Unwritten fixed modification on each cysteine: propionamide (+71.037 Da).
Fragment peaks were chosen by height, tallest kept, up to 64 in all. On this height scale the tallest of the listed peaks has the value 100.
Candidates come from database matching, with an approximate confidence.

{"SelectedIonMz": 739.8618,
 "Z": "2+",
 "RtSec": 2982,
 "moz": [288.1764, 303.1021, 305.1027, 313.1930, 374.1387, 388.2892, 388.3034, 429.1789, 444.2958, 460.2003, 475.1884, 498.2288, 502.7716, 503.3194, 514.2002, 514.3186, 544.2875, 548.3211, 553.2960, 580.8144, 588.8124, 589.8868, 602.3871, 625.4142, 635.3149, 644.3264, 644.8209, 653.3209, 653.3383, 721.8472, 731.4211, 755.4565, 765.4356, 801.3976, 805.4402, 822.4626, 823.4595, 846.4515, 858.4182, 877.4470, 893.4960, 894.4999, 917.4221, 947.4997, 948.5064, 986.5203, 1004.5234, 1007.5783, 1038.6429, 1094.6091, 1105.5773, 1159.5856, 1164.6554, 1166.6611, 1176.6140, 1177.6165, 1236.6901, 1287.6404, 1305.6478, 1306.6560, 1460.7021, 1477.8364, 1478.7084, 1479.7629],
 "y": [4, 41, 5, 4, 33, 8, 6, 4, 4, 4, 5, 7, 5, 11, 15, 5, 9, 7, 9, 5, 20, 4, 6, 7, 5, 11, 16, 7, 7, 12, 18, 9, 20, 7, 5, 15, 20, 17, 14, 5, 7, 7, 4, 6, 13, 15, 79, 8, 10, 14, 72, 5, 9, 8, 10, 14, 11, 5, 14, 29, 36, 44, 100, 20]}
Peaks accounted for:
388.2892 y3 +KLK
503.3194 y4 +D
602.3871 y5 +V
731.4211 y6 +E
846.4515 y7 +D
947.4997 y8 +T
1004.5234 y9 +G
502.7716 y9++
1105.5773 y10 +T
553.2960 y10++
1176.6140 y11 +A
588.8124 y11++
1305.6478 y12 +E
653.3383 y12++
303.1021 b2 +[Acetyl]-ME
374.1387 b3 +A
475.1884 b4 +T
986.5203 y9-H2O
544.2875 y10-H2O++
1159.5856 y11-NH3
1287.6404 y12-H2O
644.3264 y12-H2O++
644.8209 y12-NH3++
514.2002 b5-H2O
1478.7084 parent
Candidates, best first:
  [Acetyl]-MEATGTDEVDKLK	high
Modifications: acetylation on the N-terminus | Formula: C61H103N15O25S | Monoisotopic mass: 1477.6970 Da | Share of listed intensity explained: 56% | Cleavages seen: 10 of 12 | Protein: Cysteine protease ATG4C (ATG4C, Q96DT6) | Observed mass: 1477.709 Da | Residues whose order the peaks leave open: K11-K13

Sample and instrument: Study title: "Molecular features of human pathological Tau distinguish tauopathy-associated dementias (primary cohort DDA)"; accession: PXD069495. The sample was taken from Homo sapiens. Recorded for this sample: material: cerebral cortex; clinical group: Alzheimer disease; extract: sarkosyl-insoluble fraction. The proteins were cleaved with trypsin. Acquisition was done on timsTOF Pro.